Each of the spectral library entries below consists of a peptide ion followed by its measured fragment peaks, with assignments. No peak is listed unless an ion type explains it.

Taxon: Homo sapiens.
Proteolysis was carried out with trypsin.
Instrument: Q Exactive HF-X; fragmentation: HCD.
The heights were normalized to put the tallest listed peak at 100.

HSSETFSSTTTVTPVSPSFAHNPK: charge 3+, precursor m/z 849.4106
m/z 185.090 (I=8) <SP internal> | m/z 197.127 (I=17) <PV internal> | m/z 201.122 (I=13) <TV internal> | m/z 225.098 (I=14) <b2> | m/z 244.164 (I=9) <y2> |
m/z 284.159 (I=21) <PVS internal> | m/z 302.169 (I=7) <TTV internal> | m/z 358.204 (I=6) <y3> | m/z 385.204 (I=6) <TPVS internal> | m/z 423.170 (I=6) <b4-H2O> |
m/z 449.228 (I=10) <y8++> | m/z 473.698 (I=19) <b9-H2O++> | m/z 492.747 (I=19) <y9++> | m/z 495.262 (I=6) <y4> | m/z 524.217 (I=16) <b5-H2O> |
m/z 574.745 (I=34) <b11-H2O++> | m/z 590.807 (I=30) <y11++> | m/z 624.276 (I=11) <b12-H2O++> | m/z 641.330 (I=16) <y12++> | m/z 654.293 (I=9) <PSFAHN internal> |
m/z 674.795 (I=6) <b13-H2O++> | m/z 683.805 (I=17) <b13++> | m/z 689.284 (I=11) <b6> | m/z 713.363 (I=6) <y6> | m/z 758.303 (I=6) <b7-H2O> |
m/z 776.310 (I=10) <b7> | m/z 845.343 (I=12) <b8-H2O> | m/z 863.340 (I=8) <b8> | m/z 897.453 (I=43) <y8> | m/z 946.376 (I=7) <b9-H2O> |
m/z 964.393 (I=8) <b9> | m/z 984.489 (I=37) <y9> | m/z 1047.426 (I=11) <b10-H2O> | m/z 1065.436 (I=6) <b10> | m/z 1083.543 (I=9) <y10> |
m/z 1148.477 (I=25) <b11-H2O> | m/z 1166.496 (I=13) <b11> | m/z 1180.605 (I=100) <y11> | m/z 1247.545 (I=9) <b12-H2O> | m/z 1265.547 (I=10) <b12> |
m/z 1281.653 (I=35) <y12> | m/z 1348.579 (I=12) <b13-H2O> | m/z 1366.597 (I=14) <b13> | m/z 1380.703 (I=6) <y13>
Reliability: 0.99

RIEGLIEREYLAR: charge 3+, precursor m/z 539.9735
m/z 112.087 (I=7) <Imm-R-NH3> | m/z 136.075 (I=45) <Imm-Y> | m/z 158.092 (I=9) <y1-NH3> | m/z 175.119 (I=49) <y1> | m/z 246.156 (I=100) <y2> |
m/z 534.298 (I=38) <parent-NH3+++> | m/z 569.339 (I=9) <b5> | m/z 610.341 (I=8) <y10++> | m/z 674.864 (I=8) <y11++> | m/z 686.876 (I=11) <b11++> |
m/z 722.400 (I=13) <b12++> | m/z 731.409 (I=14) <y12++>
Reliability: 0.99

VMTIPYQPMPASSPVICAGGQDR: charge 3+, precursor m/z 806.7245
m/z 169.097 (I=19) <PA internal> | m/z 169.133 (I=49) <PV-CO internal> | m/z 175.118 (I=32) <y1> | m/z 197.128 (I=44) <PV internal> | m/z 203.121 (I=29) <a2> |
m/z 231.116 (I=43) <b2> | m/z 233.127 (I=16) <PY-CO internal> | m/z 238.117 (I=11) <y4++> | m/z 261.122 (I=23) <PY internal> | m/z 288.136 (I=9) <ICA internal> |
m/z 310.211 (I=9) <PVI internal> | m/z 314.152 (I=70) <b3-H2O> | m/z 332.163 (I=58) <b3> | m/z 343.158 (I=9) <PASS internal> | m/z 389.181 (I=74) <PYQ internal> |
m/z 397.187 (I=9) <PMPA internal> | m/z 417.250 (I=9) <a4> | m/z 427.237 (I=33) <b4-H2O> | m/z 445.244 (I=10) <b4> | m/z 475.223 (I=13) <y4> |
m/z 508.255 (I=20) <y10++> | m/z 532.245 (I=48) <y5> | m/z 603.285 (I=37) <y6> | m/z 617.273 (I=24) <PYQPM internal> | m/z 679.326 (I=19) <y14++> |
m/z 706.290 (I=100) <y7> | m/z 815.410 (I=18) <b7-H2O> | m/z 819.373 (I=90) <y8> | m/z 833.414 (I=11) <b7> | m/z 848.395 (I=12) <y17-H2O++> |
m/z 918.444 (I=24) <y9> | m/z 1015.495 (I=85) <y10> | m/z 1035.480 (I=9) <y20-NH3++> | m/z 1061.504 (I=10) <b9> | m/z 1102.535 (I=18) <y11> |
m/z 1189.548 (I=15) <y12> | m/z 1357.645 (I=46) <y14> | m/z 1585.733 (I=23) <y16>
Reliability: 0.99

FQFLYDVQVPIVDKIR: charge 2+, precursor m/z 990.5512
m/z 136.076 (I=76) <Imm-Y> | m/z 175.118 (I=54) <y1> | m/z 276.134 (I=100) <b2> | m/z 423.200 (I=80) <b3> | m/z 840.534 (I=91) <y7> |
m/z 939.594 (I=31) <y8> | m/z 1067.655 (I=43) <y9> | m/z 1166.739 (I=24) <y10> | m/z 1281.741 (I=38) <y11> | m/z 1444.801 (I=38) <y12>
Reliability: 0.99